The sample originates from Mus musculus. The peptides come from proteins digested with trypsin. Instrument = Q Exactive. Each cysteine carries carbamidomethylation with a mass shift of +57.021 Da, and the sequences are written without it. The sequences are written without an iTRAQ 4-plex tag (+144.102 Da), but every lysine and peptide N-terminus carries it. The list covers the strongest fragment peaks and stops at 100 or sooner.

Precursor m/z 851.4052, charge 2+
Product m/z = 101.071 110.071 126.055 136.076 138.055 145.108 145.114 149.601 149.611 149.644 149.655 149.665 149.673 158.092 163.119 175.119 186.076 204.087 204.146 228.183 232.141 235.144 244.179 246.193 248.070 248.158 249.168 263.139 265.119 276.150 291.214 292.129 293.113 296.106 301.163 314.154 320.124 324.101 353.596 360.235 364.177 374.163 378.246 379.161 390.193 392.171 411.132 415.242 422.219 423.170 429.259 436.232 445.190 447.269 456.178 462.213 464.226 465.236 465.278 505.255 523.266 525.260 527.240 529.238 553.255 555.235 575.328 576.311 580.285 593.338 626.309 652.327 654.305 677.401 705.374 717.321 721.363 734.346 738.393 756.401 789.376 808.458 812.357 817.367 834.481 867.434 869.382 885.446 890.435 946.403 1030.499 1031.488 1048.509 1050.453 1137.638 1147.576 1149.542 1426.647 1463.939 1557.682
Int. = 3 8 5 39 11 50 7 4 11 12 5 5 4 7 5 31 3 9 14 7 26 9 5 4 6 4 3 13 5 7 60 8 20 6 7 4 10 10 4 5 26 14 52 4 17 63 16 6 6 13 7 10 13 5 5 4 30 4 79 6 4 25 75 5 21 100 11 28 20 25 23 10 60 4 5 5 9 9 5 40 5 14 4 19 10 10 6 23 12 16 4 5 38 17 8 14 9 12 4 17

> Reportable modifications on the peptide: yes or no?
No, none.

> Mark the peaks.
101.071  immonium Q
136.076  immonium Y
145.108  intact tag
204.146  a1
232.141  b1
235.144  internal YV-CO
263.139  internal YV
265.119  internal YE-CO
291.214  y1
292.129  internal YQ
293.113  internal YE
296.106  internal CY-CO
324.101  internal CY
360.235  y2-H2O
364.177  a2
374.163  b2-H2O
378.246  y2
379.161  internal YQS
392.171  b2
423.170  internal CYV
447.269  y3-H2O
456.178  internal YEY
465.278  y3
527.240  a3
555.235  b3
575.328  y4-H2O
576.311  y4-NH3
593.338  y4
626.309  a4
654.305  b4
738.393  y5-H2O
756.401  y5
789.376  a5
817.367  b5
867.434  y6-H2O
885.446  y6
946.403  b6
1030.499  y7-H2O
1031.488  y7-NH3
1048.509  y7
1147.576  y8

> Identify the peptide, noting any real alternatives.
SCYVYEYQSSK, 99%

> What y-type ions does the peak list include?
y1, y2, y3, y4, y5, y6, y7 and y8.

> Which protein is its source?
Ppnx protein (4930519F16Rik, Q8K3S1), residues 151 to 161; the same sequence is also encoded elsewhere (other genes: 1).

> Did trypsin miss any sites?
None present.